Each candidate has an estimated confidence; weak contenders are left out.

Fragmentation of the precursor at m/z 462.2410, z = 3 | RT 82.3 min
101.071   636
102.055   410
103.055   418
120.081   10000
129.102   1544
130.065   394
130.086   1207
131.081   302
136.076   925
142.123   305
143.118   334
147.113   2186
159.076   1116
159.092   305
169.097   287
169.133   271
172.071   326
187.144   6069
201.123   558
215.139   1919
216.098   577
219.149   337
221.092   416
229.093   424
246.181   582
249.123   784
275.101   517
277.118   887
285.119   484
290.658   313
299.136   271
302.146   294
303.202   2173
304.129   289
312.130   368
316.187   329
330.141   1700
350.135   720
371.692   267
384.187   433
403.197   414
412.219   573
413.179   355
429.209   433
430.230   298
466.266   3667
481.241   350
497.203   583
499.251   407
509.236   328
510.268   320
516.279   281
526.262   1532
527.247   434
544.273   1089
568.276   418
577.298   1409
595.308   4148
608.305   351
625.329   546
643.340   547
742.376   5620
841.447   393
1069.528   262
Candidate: TLTGGNVFEYGVK (99%)
Modified residues: none
Chemical formula: C63H97N15O20
Mass error: -1.6 ppm
Explained intensity: 85%
Protein: Complement factor H (CFH, P08603)
Protein positions: 97-109
Organism: Homo sapiens
Measured neutral mass: 1383.701 Da
Residues whose order the peaks leave open: T1-L2
Fragment assignments:
ion	m/z
imm(E)	102.055
imm(F)	120.081
y1-H2O+	129.102
y1-NH3+	130.086
internal TG-CO	131.081
imm(Y)	136.076
y1+	147.113
internal TG	159.076
internal GN	172.071
a2+	187.144
b2+	215.139
internal TGG	216.098
internal YG	221.092
internal GGN	229.093
y2+	246.181
internal FE-CO	249.123
internal FE	277.118
y3+	303.202
b3+	316.187
internal TGGN	330.141
internal EYG	350.135
y6++	371.692
b5-H2O+	412.219
b5+	430.230
y4+	466.266
internal FEYG	497.203
a6+	516.279
b6-H2O+	526.262
b6-NH3+	527.247
b6+	544.273
y5-H2O+	577.298
y5+	595.308
b7-H2O+	625.329
b7+	643.340
y6+	742.376
y7+	841.447
y10+	1069.528

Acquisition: Sample species: Homo sapiens. Recorded for this sample: extract: depleted plasma, basic reversed-phase peptide fraction; fraction: 2. The experiment used HCD for fragmentation.